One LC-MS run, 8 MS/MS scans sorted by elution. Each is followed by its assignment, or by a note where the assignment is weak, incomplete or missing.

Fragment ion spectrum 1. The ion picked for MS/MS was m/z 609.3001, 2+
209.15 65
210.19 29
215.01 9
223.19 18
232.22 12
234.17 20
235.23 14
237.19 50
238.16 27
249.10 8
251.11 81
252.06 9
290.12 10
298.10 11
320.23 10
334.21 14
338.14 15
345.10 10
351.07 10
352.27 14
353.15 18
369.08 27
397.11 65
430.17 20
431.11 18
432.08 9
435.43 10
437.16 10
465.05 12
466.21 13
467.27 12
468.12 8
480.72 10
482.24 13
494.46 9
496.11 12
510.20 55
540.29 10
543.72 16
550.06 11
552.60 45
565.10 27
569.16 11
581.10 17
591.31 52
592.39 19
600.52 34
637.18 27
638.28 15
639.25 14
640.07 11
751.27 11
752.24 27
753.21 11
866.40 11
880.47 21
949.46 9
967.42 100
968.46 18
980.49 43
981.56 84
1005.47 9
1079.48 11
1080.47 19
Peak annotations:
223.19,a2
232.22,y2
251.11,b2
320.23,b3-H2O
338.14,b3
345.10,y3
466.21,b4
552.60,y9^2
581.10,b5
600.52,precursor-H2O^2
637.18,y5
752.24,y6
753.21,y6+i
880.47,y7
967.42,y8
Ranking: {"LHSQDYQ[Deamidated]IGR": "95%"}

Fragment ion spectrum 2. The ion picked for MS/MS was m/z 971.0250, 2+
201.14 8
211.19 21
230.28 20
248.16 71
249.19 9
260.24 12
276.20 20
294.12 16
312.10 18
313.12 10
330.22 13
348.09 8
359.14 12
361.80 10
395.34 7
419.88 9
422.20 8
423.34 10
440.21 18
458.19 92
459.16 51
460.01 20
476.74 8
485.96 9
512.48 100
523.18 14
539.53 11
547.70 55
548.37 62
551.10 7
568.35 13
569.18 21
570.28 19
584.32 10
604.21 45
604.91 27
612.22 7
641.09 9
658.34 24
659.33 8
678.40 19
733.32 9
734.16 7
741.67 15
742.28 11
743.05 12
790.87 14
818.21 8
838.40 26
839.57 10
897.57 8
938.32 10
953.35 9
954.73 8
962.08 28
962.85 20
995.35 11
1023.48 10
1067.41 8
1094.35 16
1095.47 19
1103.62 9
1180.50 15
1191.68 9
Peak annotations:
248.16,y2
395.34,b3
440.21,y4-H2O
458.19,y4
512.48,b9^2
523.18,b4
547.70,b10^2
568.35,y5-H2O
569.18,y5-NH3
604.21,b11^2
733.32,y6
838.40,b7
839.57,b7+i
897.57,b16^2
1023.48,b9
1094.35,b10
Ranking: {"RTHQSLDNAALFQPITK as its M+1 isotope": "95%"}

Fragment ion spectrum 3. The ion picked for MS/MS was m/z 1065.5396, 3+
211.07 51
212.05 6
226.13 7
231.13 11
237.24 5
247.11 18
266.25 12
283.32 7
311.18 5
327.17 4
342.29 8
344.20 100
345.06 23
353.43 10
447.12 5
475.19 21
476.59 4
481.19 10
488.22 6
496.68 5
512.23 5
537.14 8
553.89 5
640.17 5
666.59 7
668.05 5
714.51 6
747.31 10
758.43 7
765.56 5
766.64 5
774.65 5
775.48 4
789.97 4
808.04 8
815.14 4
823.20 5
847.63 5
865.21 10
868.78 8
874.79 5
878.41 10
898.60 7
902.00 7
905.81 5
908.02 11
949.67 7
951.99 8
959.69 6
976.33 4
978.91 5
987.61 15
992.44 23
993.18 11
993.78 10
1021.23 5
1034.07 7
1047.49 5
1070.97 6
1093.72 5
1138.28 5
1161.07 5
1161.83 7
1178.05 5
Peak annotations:
247.11,y2
266.25,b2
344.20,y3
475.19,y4
481.19,b4
878.41,b8
987.61,b19^2
992.44,b9
1161.07,b22^2
Ranking: {"KHSKPTQANPQGGISNQEAPIHVSNVMPLD": "99%"}
Specificity: one end was not made by the enzyme

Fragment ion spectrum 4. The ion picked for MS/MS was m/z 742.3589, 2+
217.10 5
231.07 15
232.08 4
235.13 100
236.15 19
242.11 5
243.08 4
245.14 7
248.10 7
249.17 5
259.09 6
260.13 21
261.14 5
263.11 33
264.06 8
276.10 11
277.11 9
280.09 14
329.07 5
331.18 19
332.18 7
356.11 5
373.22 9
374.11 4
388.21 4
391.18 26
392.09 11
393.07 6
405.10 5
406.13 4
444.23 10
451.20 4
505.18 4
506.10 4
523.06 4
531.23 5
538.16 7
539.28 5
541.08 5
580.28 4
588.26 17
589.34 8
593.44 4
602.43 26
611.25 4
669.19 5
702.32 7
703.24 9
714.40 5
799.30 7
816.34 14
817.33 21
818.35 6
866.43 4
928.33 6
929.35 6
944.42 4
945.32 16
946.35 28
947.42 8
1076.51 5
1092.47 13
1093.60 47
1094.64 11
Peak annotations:
235.13,a2
242.11,y2-H2O
245.14,b2-H2O
260.13,y2
263.11,b2
331.18,y3
373.22,b3-H2O
391.18,b3
444.23,y4
531.23,y5
538.16,b4
588.26,y6
589.34,y6+i
602.43,y11-H2O^2
611.25,y11^2
703.24,y7
799.30,y8-H2O
817.33,y8
818.35,y8+i
928.33,y9-H2O
946.35,y9
947.42,y9+i
1076.51,y10-NH3
1093.60,y10
1094.64,y10+i
Ranking: {"DFQFENN[Deamidated]GSLAIK": "85%", "DFQFEN[Deamidated]NGSLAIK": "10%"}

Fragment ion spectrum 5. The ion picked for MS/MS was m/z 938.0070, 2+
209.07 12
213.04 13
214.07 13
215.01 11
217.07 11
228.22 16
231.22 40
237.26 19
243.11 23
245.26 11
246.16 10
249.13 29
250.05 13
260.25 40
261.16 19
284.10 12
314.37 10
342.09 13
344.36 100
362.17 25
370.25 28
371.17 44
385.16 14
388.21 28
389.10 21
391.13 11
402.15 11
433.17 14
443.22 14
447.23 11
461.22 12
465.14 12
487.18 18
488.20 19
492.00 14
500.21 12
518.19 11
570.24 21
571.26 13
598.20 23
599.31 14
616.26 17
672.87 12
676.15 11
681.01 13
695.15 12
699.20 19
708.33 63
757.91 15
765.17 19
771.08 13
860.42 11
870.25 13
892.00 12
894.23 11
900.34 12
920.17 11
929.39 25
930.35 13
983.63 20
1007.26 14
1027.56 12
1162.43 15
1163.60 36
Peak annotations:
231.22,b2-H2O
243.11,y2-NH3
249.13,b2
260.25,y2
344.36,b3-H2O
362.17,b3
370.25,y3-H2O
371.17,y3-NH3
388.21,y3
433.17,a4
443.22,b4-H2O
461.22,b4
487.18,y4
570.24,a5
598.20,b5
708.33,y12^2
894.23,y7
1163.60,y10
Ranking: {"FTLVHNGVIEN[Deamidated]YVQLK": "50%", "FTLVHNGVIENYVQ[Deamidated]LK": "10%"}

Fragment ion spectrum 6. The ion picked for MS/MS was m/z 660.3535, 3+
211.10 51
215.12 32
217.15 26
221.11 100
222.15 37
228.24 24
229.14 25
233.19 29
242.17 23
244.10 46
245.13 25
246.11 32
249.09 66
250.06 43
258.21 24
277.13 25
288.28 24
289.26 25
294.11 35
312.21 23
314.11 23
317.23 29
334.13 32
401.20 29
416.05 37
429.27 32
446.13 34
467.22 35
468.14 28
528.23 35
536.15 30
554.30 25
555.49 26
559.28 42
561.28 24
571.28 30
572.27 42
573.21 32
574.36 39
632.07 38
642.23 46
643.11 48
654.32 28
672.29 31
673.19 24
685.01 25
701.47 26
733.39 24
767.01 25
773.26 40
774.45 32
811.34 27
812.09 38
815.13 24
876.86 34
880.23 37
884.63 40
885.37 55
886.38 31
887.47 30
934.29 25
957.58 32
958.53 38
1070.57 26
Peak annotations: -
Ranking: unidentified

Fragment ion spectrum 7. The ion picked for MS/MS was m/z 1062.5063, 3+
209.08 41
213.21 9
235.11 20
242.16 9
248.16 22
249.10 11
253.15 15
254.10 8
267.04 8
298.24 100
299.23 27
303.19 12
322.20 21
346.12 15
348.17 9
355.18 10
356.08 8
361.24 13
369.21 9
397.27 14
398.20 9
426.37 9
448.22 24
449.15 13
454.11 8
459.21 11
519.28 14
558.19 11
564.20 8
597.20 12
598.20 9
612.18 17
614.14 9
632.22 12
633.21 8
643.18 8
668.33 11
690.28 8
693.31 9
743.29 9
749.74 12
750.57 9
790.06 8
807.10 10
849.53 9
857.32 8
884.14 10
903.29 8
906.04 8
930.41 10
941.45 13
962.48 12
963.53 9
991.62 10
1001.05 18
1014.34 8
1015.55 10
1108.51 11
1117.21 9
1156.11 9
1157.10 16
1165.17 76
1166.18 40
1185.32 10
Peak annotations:
209.08,b2
235.11,b4^2
303.19,y3
322.20,b3
597.20,b5
668.33,b11^2
693.31,b6-NH3
Ranking: {"AHLFQLMDEHLYLSAGSEDGYFELDGVK as its M+1 isotope": "90%"}

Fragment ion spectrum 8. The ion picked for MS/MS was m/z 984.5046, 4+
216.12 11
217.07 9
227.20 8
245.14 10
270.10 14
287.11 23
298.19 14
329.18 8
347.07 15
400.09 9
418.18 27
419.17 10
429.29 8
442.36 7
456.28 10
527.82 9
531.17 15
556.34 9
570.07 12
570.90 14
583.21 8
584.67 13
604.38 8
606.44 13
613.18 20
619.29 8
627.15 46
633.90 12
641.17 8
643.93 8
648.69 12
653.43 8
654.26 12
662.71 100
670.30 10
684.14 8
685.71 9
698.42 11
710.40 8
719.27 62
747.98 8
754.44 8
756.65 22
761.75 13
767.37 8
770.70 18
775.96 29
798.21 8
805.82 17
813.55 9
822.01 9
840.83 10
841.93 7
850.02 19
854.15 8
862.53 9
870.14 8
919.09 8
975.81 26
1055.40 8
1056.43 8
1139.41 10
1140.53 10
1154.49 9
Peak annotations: -
Ranking: unidentified

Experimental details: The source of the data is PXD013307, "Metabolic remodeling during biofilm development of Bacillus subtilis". Species: Bacillus subtilis subsp. subtilis NCIB 3610 = ATCC 6051 = DSM 10. Protease: trypsin. Fragmentation method: HCD. Fragments were measured at unit resolution, so match them within 0.5 m/z.